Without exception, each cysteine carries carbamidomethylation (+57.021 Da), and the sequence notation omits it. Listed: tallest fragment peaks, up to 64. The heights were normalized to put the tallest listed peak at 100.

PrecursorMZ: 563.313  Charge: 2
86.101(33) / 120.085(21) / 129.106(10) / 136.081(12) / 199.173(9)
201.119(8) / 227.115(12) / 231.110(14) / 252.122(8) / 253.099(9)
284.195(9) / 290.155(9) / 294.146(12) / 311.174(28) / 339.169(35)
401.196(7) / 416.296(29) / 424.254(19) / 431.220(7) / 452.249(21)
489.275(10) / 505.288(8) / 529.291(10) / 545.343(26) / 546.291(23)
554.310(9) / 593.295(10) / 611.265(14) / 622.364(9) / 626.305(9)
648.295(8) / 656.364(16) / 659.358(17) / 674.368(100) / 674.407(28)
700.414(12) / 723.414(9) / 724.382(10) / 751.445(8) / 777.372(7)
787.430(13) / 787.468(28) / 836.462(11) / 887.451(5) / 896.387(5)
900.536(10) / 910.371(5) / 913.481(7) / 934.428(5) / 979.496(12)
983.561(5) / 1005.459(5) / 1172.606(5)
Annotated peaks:
m/z 416.296: y3
m/z 545.343: y4
m/z 787.468: y6
m/z 900.536: y7
m/z 339.169: b3
m/z 452.249: b4
m/z 656.364: y5-H2O
m/z 311.174: a3
m/z 424.254: a4
m/z 554.310: prec-H2O(2+)
Match: (pyro)-QNLIEELRK, 99%
Mods: cyclisation to pyroglutamate on the N-terminus
Chemical formula: C49H84N14O16
Calculated monoisotopic mass: 1124.6190 Da
Explained intensity: 29%
Bonds covered: 5 of 8
Source protein: mRNA turnover protein 4 homolog (MRTO4, Q9UKD2)
Neutral mass: 1124.611 Da

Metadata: The sample originates from Homo sapiens. The sample: strain: induced pluripotent stem cell line 606A1, passage 46; material: cell lysate. Protease used: trypsin. MS/MS acquired on TripleTOF 5600.